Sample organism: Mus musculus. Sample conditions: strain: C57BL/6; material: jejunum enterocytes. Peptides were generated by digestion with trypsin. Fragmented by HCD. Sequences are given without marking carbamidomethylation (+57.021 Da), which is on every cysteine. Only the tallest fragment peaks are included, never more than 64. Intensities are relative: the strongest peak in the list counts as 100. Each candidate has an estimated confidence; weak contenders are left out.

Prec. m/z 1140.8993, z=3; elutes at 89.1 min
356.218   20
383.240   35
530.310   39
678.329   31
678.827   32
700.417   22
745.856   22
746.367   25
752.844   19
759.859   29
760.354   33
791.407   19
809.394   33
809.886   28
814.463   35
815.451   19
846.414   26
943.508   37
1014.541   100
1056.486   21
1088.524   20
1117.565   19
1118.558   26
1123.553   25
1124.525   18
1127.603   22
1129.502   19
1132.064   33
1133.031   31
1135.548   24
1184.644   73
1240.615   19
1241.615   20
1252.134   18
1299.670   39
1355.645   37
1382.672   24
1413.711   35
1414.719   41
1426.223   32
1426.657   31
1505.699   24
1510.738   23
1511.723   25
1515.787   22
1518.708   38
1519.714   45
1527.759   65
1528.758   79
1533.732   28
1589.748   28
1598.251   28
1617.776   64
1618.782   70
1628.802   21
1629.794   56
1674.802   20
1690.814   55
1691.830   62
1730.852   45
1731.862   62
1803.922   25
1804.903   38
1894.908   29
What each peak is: 356.218 = b3+, 383.240 = y3+, 530.310 = y4+, 678.329 = b13++, 678.827 = b13++ isotope, 700.417 = y6+, 759.859 = b14++, 760.354 = b14++ isotope, 809.394 = b15++, 814.463 = y7+, 943.508 = y8+, 1014.541 = y9+, 1056.486 = b10+, 1117.565 = y20-H2O++, 1127.603 = y10+, 1184.644 = y11+, 1240.615 = b12+, 1241.615 = b12+ isotope, 1299.670 = y12+, 1355.645 = b13+, 1413.711 = y13+, 1414.719 = y13+ isotope, 1510.738 = y14-NH3+, 1518.708 = b14+, 1519.714 = b28++, 1527.759 = y14+, 1528.758 = y14+ isotope, 1617.776 = b15+, 1618.782 = b15+ isotope, 1628.802 = b30-H2O++, 1690.814 = y15+, 1691.830 = y15+ isotope, 1730.852 = b16+, 1731.862 = b16+ isotope, 1803.922 = y16+
Proposed sequence: ILESQSSSSHLADYVLYNNDGLAENGIFHVK 0.99
Bond coverage: 18 of 30
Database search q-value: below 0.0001
Organism: Mus musculus